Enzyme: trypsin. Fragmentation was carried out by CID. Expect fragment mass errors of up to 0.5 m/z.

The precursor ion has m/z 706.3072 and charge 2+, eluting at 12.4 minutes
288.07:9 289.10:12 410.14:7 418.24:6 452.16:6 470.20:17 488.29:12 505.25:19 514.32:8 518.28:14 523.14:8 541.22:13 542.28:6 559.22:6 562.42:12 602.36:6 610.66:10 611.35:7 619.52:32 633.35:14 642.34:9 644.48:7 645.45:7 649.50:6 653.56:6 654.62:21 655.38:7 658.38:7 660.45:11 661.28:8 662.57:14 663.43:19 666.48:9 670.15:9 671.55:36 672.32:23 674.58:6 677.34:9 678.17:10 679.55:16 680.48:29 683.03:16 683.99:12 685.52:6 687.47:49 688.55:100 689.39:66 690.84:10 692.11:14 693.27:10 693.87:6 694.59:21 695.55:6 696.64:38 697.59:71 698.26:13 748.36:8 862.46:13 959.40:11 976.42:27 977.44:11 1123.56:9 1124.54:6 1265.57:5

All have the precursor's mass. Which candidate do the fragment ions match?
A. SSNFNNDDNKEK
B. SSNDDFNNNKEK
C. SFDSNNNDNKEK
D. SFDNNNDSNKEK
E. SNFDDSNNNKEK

(A)
The b and y ion matches total 12 for A, 9 for B, 5 for C, 5 for D and 5 for E.

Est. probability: 99%
Peaks accounted for: 289.10 b3, 418.24 b4-H2O, 518.28 y4, 562.42 y9++, 619.52 y10++, 633.35 y5, 697.59 parent-H2O++, 748.36 y6, 862.46 y7, 959.40 y8-NH3, 976.42 y8, 977.44 y8 13C, 1123.56 y9, 1124.54 y9 13C, 1265.57 b11